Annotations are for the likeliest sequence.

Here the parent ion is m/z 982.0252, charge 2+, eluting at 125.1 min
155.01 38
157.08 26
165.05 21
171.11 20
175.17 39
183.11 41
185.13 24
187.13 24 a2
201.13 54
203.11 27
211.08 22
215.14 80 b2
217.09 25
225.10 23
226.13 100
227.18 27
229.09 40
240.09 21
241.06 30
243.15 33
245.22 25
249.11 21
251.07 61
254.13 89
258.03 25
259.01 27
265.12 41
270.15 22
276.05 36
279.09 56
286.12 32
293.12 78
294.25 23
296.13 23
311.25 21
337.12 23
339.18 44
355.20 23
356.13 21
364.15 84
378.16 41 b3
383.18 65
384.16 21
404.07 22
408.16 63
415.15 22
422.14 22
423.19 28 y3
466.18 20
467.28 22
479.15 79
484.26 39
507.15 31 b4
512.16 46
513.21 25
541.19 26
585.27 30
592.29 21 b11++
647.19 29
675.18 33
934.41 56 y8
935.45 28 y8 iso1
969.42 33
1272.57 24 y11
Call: VDYEAIPKLPGVEEYIK
Assignment confidence: 90%
Could also be: none
Mods: none; Molecular formula: C92H143N19O28; Intensity explained: 14%; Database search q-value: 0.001; Taxon: Escherichia coli; Measured neutral mass: 1962.036 Da

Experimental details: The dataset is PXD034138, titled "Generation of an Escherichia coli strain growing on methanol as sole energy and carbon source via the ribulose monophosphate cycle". The sample under study is from Escherichia coli. Cell pellets were lysed in 8 M urea by sonication, then reduced (TCEP), alkylated (iodoacetamide) and digested with trypsin. Peptides were desalted on C18 and analysed by nanoLC (M-Class, C18) on an Orbitrap Fusion Lumos. Sample conditions: material: cells. The digest was prepared with trypsin. MS used: Orbitrap Fusion Lumos. The fragment scans are low resolution (about ±0.5 m/z).